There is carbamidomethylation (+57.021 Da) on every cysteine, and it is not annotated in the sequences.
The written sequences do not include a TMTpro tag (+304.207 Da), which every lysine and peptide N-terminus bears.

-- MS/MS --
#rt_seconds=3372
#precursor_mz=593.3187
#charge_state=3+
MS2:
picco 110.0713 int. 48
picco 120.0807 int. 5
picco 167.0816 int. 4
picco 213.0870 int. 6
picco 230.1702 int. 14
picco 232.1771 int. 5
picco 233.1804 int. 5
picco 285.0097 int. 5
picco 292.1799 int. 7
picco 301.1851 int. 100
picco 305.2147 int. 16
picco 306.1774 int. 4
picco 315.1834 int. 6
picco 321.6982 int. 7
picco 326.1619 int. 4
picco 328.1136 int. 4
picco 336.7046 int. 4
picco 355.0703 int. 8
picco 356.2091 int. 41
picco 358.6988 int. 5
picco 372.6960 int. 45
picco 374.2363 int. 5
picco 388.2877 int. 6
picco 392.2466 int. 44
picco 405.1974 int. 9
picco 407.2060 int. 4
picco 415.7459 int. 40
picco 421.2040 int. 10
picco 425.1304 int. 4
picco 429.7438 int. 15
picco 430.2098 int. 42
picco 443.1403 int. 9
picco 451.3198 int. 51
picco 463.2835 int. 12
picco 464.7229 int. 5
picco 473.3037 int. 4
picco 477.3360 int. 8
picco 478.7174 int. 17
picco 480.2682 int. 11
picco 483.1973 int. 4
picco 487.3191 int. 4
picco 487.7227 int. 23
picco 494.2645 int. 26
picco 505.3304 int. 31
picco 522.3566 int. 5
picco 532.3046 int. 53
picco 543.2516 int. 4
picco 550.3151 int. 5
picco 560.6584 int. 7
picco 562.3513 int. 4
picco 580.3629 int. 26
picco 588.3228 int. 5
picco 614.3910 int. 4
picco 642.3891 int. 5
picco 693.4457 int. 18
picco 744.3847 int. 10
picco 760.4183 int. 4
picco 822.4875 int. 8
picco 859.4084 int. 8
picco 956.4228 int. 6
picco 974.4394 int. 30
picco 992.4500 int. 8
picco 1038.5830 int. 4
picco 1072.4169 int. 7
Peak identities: Imm-H = 110.0713, Imm-F = 120.0807, intact tag = 305.2147, b3++ = 321.6982, b4-H3PO4++ = 356.2091, b1+ = 392.2466, b4++ = 405.1974, b5-H3PO4++ = 429.7438, y1+ = 451.3198, a2+ = 477.3360, b2-H2O+ = 487.3191, b6-H3PO4++ = 494.2645, b2+ = 505.3304, b6++ = 543.2516, precursor-H3PO4+++ = 560.6584, y2-H2O+ = 562.3513, y2+ = 580.3629, y7-H3PO4++ = 588.3228, a3+ = 614.3910, b3+ = 642.3891, y3+ = 693.4457, y4+ = 822.4875, y6-H3PO4+ = 1038.5830
Match: SIHS[Phospho]FELEK, probability 0.99
Formula: C65[13C]14H127N14[15N]4O25P
Calculated monoisotopic mass: 1776.9308 Da
Error: +1.9 ppm
Share of listed intensity explained: 41%
Bonds covered: 8 of 8
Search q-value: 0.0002
Precursor neutral mass: 1776.934 Da

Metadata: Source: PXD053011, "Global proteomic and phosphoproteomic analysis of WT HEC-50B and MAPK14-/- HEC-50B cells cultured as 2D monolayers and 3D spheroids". Taxonomy: Homo sapiens. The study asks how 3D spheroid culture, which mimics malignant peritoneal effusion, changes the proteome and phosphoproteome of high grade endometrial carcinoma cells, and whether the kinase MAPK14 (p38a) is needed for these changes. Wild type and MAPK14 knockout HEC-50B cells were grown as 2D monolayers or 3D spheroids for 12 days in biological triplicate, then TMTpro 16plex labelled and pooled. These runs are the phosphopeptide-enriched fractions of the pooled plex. The sample: strain: HEC-50B; material: cells; time: 12 days culture; extract: phosphopeptides (Fe-NTA enrichment); mixed conditions: wild type and MAPK14 knockout, 2D monolayer and 3D spheroid; fraction: 4. Proteolysis: trypsin. Mass spectrometer Orbitrap Exploris 480, fragmentation HCD.